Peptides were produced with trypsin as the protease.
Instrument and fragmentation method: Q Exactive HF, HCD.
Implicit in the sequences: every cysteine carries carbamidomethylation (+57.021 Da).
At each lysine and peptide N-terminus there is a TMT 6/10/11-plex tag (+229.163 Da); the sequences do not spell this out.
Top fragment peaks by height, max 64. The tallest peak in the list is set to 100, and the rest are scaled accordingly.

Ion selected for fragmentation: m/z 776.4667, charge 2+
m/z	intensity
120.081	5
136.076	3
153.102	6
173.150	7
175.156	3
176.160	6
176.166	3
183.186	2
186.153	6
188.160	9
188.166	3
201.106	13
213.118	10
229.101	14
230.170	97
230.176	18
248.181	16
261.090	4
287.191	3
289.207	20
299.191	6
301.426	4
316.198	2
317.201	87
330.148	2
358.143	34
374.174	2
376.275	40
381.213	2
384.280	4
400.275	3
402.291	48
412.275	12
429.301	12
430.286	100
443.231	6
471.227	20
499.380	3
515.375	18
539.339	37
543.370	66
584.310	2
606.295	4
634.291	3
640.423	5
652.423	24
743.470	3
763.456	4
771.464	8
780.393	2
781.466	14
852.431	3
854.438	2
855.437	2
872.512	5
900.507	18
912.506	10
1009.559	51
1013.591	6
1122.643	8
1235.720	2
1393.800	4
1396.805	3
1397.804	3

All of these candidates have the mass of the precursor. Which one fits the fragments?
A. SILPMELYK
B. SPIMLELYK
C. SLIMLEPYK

A. Count of matched b and y ions: 15 for A, 9 for B and 9 for C.

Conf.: 99%
Fragment assignments: 136.076 Imm-Y; 201.106 int. PM-CO; 229.101 int. PM; 230.170 whole tag; 261.090 int. ME; 289.207 a1; 317.201 b1; 358.143 int. PME; 374.174 int. MEL; 376.275 y1; 402.291 a2; 412.275 b2-H2O; 430.286 b2; 471.227 int. LPME; 515.375 a3; 539.339 y2; 543.370 b3; 634.291 int. PMELY; 640.423 b4; 652.423 y3; 743.470 a5; 763.456 y4-H2O; 771.464 b5; 781.466 y4; 872.512 a6; 900.507 b6; 912.506 y5; 1009.559 y6; 1013.591 b7; 1122.643 y7; 1235.720 y8